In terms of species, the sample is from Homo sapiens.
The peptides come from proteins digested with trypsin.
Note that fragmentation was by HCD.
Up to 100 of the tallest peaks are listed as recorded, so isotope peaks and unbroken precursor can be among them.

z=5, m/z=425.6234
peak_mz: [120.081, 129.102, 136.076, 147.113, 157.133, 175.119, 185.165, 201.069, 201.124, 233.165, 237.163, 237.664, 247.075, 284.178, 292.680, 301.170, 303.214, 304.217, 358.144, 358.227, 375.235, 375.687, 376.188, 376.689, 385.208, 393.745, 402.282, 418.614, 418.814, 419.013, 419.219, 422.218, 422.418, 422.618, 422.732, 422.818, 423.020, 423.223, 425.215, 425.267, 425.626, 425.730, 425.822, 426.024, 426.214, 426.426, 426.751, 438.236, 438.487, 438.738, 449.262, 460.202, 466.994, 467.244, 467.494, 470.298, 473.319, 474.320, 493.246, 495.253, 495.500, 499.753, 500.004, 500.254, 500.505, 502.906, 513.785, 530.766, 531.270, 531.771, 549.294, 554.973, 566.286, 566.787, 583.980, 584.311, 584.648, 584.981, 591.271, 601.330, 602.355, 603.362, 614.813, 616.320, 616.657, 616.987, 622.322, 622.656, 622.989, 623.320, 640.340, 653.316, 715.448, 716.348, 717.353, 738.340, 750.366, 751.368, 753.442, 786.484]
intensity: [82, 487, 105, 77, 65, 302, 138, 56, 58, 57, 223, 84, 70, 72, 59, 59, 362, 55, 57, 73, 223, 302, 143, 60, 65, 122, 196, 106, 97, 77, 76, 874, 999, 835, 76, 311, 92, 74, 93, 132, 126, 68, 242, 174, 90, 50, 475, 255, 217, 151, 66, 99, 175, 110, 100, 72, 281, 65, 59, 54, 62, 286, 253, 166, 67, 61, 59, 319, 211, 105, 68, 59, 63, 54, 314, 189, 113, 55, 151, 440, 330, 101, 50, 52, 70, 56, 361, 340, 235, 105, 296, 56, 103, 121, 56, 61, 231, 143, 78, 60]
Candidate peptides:
- KMDSGYRKDQEALEAVKR (0.99)
Chemical formula: C89H150N28O30S; Mass error: +0.6 ppm; Explained intensity: 47%; From protein: Structural maintenance of chromosomes protein 2 (SMC2, O95347); Organism: Homo sapiens; Observed mass: 2123.081 Da
Ion assignments: Y immonium = 136.08, y(1) = 175.12, y(4)^2 = 237.16, y(4)^2 isotope = 237.66, y(5)-H2O^2 = 292.68, y(2) = 303.21, y(2) isotope = 304.22, b(3)-NH3 = 358.14, y(6)^2 = 358.23, internal-ALEA = 385.21, y(7)^2 = 393.75, y(3) = 402.28, precursor-NH3^5 = 422.22, precursor-NH3^5 isotope = 422.42, precursor-NH3^5 2nd isotope = 422.62, precursor-NH3^5 3rd isotope = 422.82, precursor^5 = 425.63, precursor^5 isotope = 425.82, precursor^5 2nd isotope = 426.02, y(8)-H2O^2 = 449.26, y(4) = 473.32, y(4) isotope = 474.32, y(9)-NH3^2 = 513.79, y(14)^3 = 554.97, y(15)^3 = 583.98, y(15)^3 isotope = 584.31, y(15)^3 2nd isotope = 584.65, y(15)^3 3rd isotope = 584.98, y(16)^3 = 622.32, y(16)^3 isotope = 622.66, y(16)^3 2nd isotope = 622.99, y(16)^3 3rd isotope = 623.32, y(6) = 715.45, y(7) = 786.48